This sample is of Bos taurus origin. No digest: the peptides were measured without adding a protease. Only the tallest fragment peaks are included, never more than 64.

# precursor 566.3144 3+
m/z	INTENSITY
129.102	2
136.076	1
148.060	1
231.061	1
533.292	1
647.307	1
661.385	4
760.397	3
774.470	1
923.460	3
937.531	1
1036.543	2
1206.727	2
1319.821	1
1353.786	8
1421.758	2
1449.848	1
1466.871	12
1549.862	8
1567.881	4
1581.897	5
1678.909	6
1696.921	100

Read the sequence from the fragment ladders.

Precursor: m/z 566.3144; charge: 3+; neutral mass: 1695.921 Da.

The y ladder begins at 19.018 (water plus a proton) and is read from the C-terminus:
y1 148.060: +129.042 = E
y(n) 533.292: +385.232 = an unresolved gap
y(n) 661.385: +128.093 = K
y(n) 774.470: +113.085 = L/I
y(n) 937.531: +163.061 = Y
y(n) 1206.727: +269.196 = a gap that may be L/I + R (this step gives no order)
y(n) 1353.786: +147.059 = F
y(n) 1466.871: +113.085 = L/I
y(n) 1581.897: +115.026 = D
Remainder from the last y ion to MH+: 115.03 = D

b ladder from the N-terminus, baseline proton = 1.007:
b2 231.061: +230.054 = perhaps D + D
b(n) 647.307: +416.246 = an unresolved gap
b(n) 760.397: +113.090 = L/I
b(n) 923.460: +163.063 = Y
b(n) 1036.543: +113.083 = L/I
b(n) 1549.862: +513.319 = an unresolved gap
From the last b ion to the whole peptide (MH+ - H2O): 129.06 = E

Joining the ladders at b 647.307 and y 1206.727: 156.10 = R

Sequence with mass gaps: DDLFRLYLK[gap 385.232]E. L is written for L/I.

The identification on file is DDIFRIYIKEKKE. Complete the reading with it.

The gap of 385.232 is EKK, calculated 385.233.
Calculated mass 1695.920 Da; observed 1695.921 Da.

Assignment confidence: 0.99
Peak identities:
immonium Y: 136.08
y1: 148.06
b2: 231.06
y4: 533.29
b5: 647.31
y5: 661.39
b6: 760.40
y6: 774.47
b7: 923.46
y7: 937.53
b8: 1036.54
y9: 1206.73
y10: 1353.79
y11-NH3: 1449.85
y11: 1466.87
b12: 1549.86
y12: 1581.90
parent: 1696.92